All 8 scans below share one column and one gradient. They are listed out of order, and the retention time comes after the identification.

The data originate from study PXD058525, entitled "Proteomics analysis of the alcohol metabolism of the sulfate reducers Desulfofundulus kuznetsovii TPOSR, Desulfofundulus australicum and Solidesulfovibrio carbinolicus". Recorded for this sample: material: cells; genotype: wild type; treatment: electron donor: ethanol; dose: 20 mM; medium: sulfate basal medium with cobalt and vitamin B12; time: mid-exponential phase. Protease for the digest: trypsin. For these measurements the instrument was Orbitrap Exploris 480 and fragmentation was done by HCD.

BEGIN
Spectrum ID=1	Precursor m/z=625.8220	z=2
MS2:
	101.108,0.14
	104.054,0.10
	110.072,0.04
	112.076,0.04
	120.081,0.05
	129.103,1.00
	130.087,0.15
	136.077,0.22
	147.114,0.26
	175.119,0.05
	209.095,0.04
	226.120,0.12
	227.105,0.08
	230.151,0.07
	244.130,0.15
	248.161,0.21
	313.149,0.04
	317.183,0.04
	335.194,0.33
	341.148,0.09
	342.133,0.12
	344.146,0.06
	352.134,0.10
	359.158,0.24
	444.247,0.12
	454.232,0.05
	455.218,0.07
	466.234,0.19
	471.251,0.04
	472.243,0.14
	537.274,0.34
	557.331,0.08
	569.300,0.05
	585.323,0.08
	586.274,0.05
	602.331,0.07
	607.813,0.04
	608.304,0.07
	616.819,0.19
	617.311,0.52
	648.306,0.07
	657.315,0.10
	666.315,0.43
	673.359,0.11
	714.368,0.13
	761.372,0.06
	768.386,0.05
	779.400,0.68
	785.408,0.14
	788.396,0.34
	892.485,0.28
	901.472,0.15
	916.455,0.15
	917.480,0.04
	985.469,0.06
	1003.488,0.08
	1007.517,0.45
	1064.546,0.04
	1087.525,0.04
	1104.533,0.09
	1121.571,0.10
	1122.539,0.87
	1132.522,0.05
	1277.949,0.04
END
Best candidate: KDDILEAMSTK (prob. 99%)
Ions assigned: 101.108: a1 | 104.054: imm. M | 129.103: y1-H2O | 130.087: y1-NH3 | 147.114: y1 | 226.120: b2-H2O | 227.105: b2-NH3 | 230.151: y2-H2O | 244.130: b2 | 248.161: y2 | 317.183: y3-H2O | 335.194: y3 | 341.148: b3-H2O | 342.133: b3-NH3 | 344.146: internal DDI | 359.158: b3 | 444.247: a4 | 454.232: b4-H2O | 455.218: b4-NH3 | 466.234: y4 | 471.251: internal DILE | 472.243: b4 | 537.274: y5 | 557.331: a5 | 585.323: b5 | 616.819: precursor-H2O++ | 617.311: precursor-NH3++ | 648.306: y6-H2O | 666.315: y6 | 714.368: b6 | 768.386: b7-NH3 | 779.400: y7 | 785.408: b7 | 892.485: y8 | 916.455: b8 | 985.469: b9-H2O | 1003.488: b9 | 1007.517: y9 | 1104.533: b10 | 1122.539: y10
Probably co-isolated: MGYIDAAQVER (2+, m/z 626.81): 175.119: y1 | 352.134: b3 | 602.331: y5 | 788.396: y7 | 901.472: y8 | 1064.546: y9 | 1121.571: y10
Retention time: 21.9 min

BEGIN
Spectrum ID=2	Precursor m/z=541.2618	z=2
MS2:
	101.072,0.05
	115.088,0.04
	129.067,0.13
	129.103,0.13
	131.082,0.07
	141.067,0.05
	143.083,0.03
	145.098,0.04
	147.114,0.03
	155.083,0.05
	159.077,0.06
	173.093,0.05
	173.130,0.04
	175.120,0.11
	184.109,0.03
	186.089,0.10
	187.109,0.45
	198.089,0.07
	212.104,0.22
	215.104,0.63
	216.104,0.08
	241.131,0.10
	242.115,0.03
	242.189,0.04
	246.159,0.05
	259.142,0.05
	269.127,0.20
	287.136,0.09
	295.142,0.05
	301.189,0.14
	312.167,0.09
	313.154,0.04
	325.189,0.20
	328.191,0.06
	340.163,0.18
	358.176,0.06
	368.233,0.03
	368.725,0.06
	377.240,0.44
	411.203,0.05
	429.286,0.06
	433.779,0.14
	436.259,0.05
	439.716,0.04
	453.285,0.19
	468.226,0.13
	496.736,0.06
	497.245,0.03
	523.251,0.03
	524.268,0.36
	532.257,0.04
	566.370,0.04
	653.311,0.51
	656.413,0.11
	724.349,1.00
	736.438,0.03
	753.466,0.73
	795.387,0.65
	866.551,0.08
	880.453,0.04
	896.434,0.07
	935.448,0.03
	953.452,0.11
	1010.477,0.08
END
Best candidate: AGGTAAEFMAR (prob. 99%)
Ions assigned: 101.072: a2 | 115.088: internal AA-CO | 129.067: b2 | 131.082: internal GT-CO | 141.067: internal GT-H2O | 143.083: internal AA | 145.098: internal TA-CO | 155.083: internal TA-H2O | 159.077: internal GT | 173.093: internal TA | 175.120: y1 | 186.089: b3 | 246.159: y2 | 259.142: a4 | 269.127: b4-H2O | 287.136: b4 | 340.163: b5-H2O | 358.176: b5 | 411.203: b6-H2O | 439.716: y8-H2O++ | 468.226: y9-H2O++ | 496.736: y10-H2O++ | 524.268: y4 | 532.257: precursor-H2O++ | 653.311: y5 | 724.349: y6 | 795.387: y7 | 896.434: y8 | 935.448: y9-H2O | 953.452: y9 | 1010.477: y10
Probably co-isolated: DVLPNLKPGK (2+, m/z 540.83): 147.114: y1 | 215.104: b2 | 301.189: y3 | 328.191: b3 | 429.286: y4 | 656.413: y6 | 753.466: y7 | 866.551: y8
Retention time: 18.3 min

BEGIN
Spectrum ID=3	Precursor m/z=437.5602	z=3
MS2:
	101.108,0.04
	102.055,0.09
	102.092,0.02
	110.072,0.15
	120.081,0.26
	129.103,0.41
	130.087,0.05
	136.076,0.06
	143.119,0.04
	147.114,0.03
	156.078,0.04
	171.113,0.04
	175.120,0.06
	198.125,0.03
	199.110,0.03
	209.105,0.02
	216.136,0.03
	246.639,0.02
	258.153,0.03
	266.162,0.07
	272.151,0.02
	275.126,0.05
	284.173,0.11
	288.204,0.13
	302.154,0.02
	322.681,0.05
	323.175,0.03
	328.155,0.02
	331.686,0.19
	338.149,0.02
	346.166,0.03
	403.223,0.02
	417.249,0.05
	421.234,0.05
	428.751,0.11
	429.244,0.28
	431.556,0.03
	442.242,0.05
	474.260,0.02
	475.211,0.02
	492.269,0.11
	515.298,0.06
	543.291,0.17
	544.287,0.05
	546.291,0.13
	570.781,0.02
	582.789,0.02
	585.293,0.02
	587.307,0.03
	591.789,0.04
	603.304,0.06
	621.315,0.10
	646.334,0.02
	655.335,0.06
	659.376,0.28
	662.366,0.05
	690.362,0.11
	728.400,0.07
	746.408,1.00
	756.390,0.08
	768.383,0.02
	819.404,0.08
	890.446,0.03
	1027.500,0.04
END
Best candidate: GLRDTFEAHHK (prob. 99%)
Ions assigned: 101.108: imm. K | 102.055: imm. E | 110.072: imm. H | 120.081: imm. F | 129.103: y1-H2O | 130.087: y1-NH3 | 143.119: a2 | 147.114: y1 | 171.113: b2 | 246.639: y4++ | 266.162: y2-H2O | 272.151: b5++ | 284.173: y2 | 302.154: y5-H2O++ | 338.149: internal EAH | 346.166: internal AHH | 403.223: y3-H2O | 421.234: y3 | 431.556: precursor-H2O+++ | 442.242: b4 | 474.260: y4-H2O | 475.211: internal EAHH | 492.269: y4 | 515.298: a5 | 543.291: b5 | 570.781: y9++ | 582.789: b10++ | 603.304: y5-H2O | 621.315: y5 | 662.366: a6 | 690.362: b6 | 768.383: y6 | 819.404: b7 | 890.446: b8 | 1027.500: b9
Retention time: 8.8 min

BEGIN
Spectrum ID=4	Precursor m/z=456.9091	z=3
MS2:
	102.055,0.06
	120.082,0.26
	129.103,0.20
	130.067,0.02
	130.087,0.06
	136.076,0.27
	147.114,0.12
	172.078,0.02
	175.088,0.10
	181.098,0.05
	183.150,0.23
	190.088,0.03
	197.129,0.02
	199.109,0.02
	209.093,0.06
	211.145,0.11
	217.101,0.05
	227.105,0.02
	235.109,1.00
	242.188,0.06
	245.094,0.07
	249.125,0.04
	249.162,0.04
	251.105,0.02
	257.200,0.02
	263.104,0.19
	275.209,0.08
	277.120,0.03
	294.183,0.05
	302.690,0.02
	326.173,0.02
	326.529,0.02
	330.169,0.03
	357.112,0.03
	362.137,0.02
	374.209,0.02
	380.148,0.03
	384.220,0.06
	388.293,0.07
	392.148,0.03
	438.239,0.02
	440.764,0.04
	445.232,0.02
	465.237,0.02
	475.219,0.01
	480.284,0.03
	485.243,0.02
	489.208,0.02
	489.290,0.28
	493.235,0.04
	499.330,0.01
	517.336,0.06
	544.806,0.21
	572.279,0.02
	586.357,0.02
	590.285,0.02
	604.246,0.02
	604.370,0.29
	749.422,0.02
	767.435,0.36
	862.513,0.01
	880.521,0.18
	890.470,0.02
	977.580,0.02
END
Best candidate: DFEPLYSELKK (prob. 99%)
Ions assigned: 102.055: imm. E | 120.082: imm. F | 129.103: y1-H2O | 130.087: y1-NH3 | 136.076: imm. Y | 147.114: y1 | 183.150: internal PL-CO | 199.109: internal EP-CO | 209.093: internal EP-H2O | 211.145: internal PL | 227.105: internal EP | 235.109: a2 | 242.188: internal LK | 245.094: b2-H2O | 249.125: internal FE-CO | 251.105: internal YS | 257.200: y2-H2O | 263.104: b2 | 275.209: y2 | 277.120: internal FE | 302.690: y5++ | 326.529: y8+++ | 330.169: internal SEL | 362.137: internal YSE-H2O | 374.209: internal PLY | 380.148: internal YSE | 384.220: y6++ | 388.293: y3 | 392.148: b3 | 440.764: y7++ | 480.284: y8-H2O++ | 489.208: b4 | 489.290: y8++ | 493.235: internal LYSE | 499.330: y4-H2O | 517.336: y4 | 544.806: y9-H2O++ | 586.357: y5-H2O | 590.285: internal PLYSE | 604.370: y5 | 749.422: y6-H2O | 767.435: y6 | 862.513: y7-H2O | 880.521: y7 | 977.580: y8
Retention time: 27.2 min

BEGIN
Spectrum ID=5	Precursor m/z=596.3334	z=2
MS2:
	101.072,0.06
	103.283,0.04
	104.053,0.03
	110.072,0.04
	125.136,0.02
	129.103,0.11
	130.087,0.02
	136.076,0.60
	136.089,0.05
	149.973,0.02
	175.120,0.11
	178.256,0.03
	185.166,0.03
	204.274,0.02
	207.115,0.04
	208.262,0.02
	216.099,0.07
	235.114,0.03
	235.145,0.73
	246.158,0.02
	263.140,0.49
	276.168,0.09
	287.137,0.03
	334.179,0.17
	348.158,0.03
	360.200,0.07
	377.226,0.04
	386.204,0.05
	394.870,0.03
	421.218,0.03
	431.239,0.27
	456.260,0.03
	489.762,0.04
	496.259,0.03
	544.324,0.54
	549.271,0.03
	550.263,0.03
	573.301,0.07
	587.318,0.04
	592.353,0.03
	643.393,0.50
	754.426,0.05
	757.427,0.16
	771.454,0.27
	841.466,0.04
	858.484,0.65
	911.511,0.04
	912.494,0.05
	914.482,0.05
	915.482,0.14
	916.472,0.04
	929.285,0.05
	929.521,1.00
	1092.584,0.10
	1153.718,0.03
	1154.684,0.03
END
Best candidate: VYASQVLANAR (prob. 99%)
Ions assigned: 101.072: imm. Q | 136.076: imm. Y | 175.120: y1 | 216.099: internal SQ | 235.145: a2 | 246.158: y2 | 263.140: b2 | 287.137: internal ASQ | 334.179: b3 | 360.200: y3 | 386.204: internal ASQV | 431.239: y4 | 456.260: y9-H2O++ | 544.324: y5 | 549.271: b5 | 643.393: y6 | 754.426: y7-NH3 | 771.454: y7 | 841.466: y8-NH3 | 858.484: y8 | 911.511: y9-H2O | 912.494: y9-NH3 | 929.521: y9 | 1092.584: y10
Retention time: 20.1 min

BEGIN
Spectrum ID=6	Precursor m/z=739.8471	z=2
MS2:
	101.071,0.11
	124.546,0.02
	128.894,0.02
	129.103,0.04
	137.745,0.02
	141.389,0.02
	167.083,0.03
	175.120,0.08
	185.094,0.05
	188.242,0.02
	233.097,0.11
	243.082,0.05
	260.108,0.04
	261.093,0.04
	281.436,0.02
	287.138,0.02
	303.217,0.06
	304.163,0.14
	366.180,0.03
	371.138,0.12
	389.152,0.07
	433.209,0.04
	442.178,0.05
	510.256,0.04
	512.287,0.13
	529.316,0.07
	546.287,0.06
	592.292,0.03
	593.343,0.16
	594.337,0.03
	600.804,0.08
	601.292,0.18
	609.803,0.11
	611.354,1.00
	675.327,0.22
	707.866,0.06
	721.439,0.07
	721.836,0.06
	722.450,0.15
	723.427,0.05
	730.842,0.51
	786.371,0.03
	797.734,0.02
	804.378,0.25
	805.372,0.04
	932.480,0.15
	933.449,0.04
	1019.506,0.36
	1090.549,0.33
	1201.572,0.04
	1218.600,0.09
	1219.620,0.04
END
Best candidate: EMQASKEELEER (prob. 99%)
Ions assigned: 101.071: imm. Q | 175.120: y1 | 233.097: a2 | 243.082: b2-H2O | 260.108: internal MQ | 261.093: b2 | 287.138: y2-NH3 | 304.163: y2 | 371.138: b3-H2O | 389.152: b3 | 433.209: y3 | 442.178: b4-H2O | 510.256: y8++ | 546.287: y4 | 600.804: y10-H2O++ | 601.292: y10-NH3++ | 609.803: y10++ | 675.327: y5 | 730.842: precursor-H2O++ | 786.371: y6-H2O | 804.378: y6 | 932.480: y7 | 1019.506: y8 | 1090.549: y9 | 1201.572: y10-NH3 | 1218.600: y10
Retention time: 10.5 min

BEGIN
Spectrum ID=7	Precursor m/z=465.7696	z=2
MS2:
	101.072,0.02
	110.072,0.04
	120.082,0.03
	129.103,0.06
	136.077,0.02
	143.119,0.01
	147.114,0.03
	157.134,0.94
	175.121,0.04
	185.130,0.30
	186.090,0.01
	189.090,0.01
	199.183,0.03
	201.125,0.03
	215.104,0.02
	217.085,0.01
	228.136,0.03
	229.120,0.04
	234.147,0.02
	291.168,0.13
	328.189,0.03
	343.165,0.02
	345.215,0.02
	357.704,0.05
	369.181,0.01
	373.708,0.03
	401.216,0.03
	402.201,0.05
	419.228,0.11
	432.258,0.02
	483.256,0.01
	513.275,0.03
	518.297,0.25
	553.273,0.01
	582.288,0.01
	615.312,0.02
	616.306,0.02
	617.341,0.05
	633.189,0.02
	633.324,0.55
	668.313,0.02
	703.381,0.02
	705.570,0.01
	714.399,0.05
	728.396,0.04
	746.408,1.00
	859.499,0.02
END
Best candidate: AIIDVQGSK (prob. 99%)
Ions assigned: 101.072: imm. Q | 129.103: y1-H2O | 147.114: y1 | 157.134: a2 | 185.130: b2 | 186.090: internal QG | 201.125: internal ID-CO | 215.104: internal DV | 228.136: internal VQ | 229.120: internal ID | 234.147: y2 | 291.168: y3 | 328.189: internal IDV | 343.165: internal DVQ | 373.708: y7++ | 401.216: y4-H2O | 402.201: y4-NH3 | 419.228: y4 | 518.297: y5 | 615.312: y6-H2O | 633.324: y6 | 728.396: y7-H2O | 746.408: y7 | 859.499: y8
Retention time: 14.8 min

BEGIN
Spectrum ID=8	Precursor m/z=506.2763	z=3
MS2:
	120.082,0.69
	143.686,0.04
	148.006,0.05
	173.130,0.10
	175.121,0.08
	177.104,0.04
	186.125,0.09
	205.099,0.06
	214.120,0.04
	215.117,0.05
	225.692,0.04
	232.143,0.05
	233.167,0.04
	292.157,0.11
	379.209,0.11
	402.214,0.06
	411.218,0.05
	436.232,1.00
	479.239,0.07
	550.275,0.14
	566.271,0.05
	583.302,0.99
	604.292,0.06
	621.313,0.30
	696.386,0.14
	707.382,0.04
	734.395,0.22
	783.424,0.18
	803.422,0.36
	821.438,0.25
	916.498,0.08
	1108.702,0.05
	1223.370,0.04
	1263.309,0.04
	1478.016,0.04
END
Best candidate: NVQHAALSLFGFGR (prob. 99%)
Ions assigned: 120.082: imm. F | 175.121: y1 | 177.104: internal FG-CO | 186.125: a2 | 205.099: internal FG | 214.120: b2 | 215.117: y2-NH3 | 232.143: y2 | 292.157: y5++ | 379.209: y3 | 402.214: b8-H2O++ | 411.218: b8++ | 436.232: y4 | 479.239: b4 | 550.275: b5 | 566.271: y5-NH3 | 583.302: y5 | 604.292: b6-NH3 | 621.313: b6 | 696.386: y6 | 734.395: b7 | 783.424: y7 | 803.422: b8-H2O | 821.438: b8 | 916.498: b9-H2O
Retention time: 33.5 min